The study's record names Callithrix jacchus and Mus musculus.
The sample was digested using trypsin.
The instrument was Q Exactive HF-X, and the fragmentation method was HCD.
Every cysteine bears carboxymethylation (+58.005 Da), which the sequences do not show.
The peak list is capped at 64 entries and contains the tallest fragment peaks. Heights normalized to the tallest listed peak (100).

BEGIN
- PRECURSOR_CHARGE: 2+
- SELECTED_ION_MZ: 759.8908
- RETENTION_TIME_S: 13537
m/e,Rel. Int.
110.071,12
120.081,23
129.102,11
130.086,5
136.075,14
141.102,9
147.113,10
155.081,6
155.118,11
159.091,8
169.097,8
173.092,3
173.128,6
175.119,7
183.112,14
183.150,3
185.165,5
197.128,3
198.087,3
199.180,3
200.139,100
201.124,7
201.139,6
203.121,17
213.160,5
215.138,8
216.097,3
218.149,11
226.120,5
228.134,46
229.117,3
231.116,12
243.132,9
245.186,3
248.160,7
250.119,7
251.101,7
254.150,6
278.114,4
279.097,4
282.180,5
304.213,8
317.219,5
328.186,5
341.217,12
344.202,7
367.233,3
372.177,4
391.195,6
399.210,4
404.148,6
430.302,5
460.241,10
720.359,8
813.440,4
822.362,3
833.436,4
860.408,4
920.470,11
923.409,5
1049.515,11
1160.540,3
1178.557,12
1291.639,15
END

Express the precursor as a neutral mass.
Result 1517.767 Da; calc: (m/z − 1.00728) × 2.

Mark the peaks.
129.102 [y1-H2O+], 130.086 [y1-NH3+], 147.113 [y1+], 185.165 [int LV-CO], 200.139 [a2+], 201.124 [y2-NH3+], 213.160 [int LV], 215.138 [int LE-CO], 218.149 [y2+], 228.134 [b2+], 243.132 [int LE], 317.219 [y3+], 341.217 [b3+], 372.177 [int LEE], 404.148 [int LCE], 430.302 [y4+], 720.359 [y6+], 833.436 [y7+], 920.470 [y8+], 1049.515 [y9+], 1160.540 [y10-H2O+], 1178.557 [y10+], 1291.639 [y11+]

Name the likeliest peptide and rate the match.
NILEESLCELVAK (confidence 99%)
Probably mixed in: MVLVDLPGVINTVTSGM(ox)APDTK/3 at m/z 758.73, with 231.116 [b2+], 248.160 [y2+], 344.202 [b3+], 460.241 [y4+], 822.362 [y8+], 923.409 [y9+]